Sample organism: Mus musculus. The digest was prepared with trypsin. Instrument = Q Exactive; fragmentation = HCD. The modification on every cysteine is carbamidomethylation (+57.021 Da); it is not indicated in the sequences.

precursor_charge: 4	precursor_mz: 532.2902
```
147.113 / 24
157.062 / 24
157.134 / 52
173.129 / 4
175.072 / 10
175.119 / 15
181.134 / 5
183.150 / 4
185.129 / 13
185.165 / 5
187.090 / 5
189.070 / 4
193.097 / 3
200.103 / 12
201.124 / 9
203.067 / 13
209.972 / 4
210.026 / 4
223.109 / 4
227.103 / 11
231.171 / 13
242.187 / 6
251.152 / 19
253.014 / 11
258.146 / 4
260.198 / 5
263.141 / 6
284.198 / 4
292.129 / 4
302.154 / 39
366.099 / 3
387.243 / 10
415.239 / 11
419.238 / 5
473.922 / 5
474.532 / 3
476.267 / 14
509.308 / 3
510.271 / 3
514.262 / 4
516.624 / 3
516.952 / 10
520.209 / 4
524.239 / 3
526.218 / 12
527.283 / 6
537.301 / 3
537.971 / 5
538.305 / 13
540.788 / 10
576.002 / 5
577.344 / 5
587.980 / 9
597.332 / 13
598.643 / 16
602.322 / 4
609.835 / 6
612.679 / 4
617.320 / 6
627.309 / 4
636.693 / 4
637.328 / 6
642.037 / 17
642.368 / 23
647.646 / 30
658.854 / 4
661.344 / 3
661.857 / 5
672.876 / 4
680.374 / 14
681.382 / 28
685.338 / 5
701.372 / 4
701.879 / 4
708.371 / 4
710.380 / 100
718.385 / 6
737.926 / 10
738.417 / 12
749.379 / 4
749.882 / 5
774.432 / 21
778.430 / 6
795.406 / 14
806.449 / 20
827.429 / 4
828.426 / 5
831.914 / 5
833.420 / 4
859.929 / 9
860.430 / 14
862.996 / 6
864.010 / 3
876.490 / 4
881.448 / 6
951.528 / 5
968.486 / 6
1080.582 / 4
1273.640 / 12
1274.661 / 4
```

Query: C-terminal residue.
It is lysine (K).

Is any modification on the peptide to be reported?
No modifications to list.

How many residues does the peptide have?
Residues: 19.

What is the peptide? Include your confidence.
SDAQIHIPRLSISGNYNLK, 99%

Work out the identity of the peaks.
  147.113 y1
  260.198 y2
  537.301 y4
  708.371 y6
  795.406 y7
  681.382 y12 2+
  737.926 y13 2+
  806.449 y14 2+
  537.971 y14 3+
  862.996 y15 2+
  642.037 y17 3+
  680.374 y18 3+
  203.067 b2
  609.835 b11 2+
  242.187 y2-H2O
  175.072 a2
  642.368 y17 3+ isotope

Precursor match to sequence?
Since the calculated m/z is 532.2893, the error works out to +1.7 ppm.

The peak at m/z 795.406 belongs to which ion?
For m/z 795.406, the assignment is y7: the last 7 residues (SGNYNLK), charge 1+.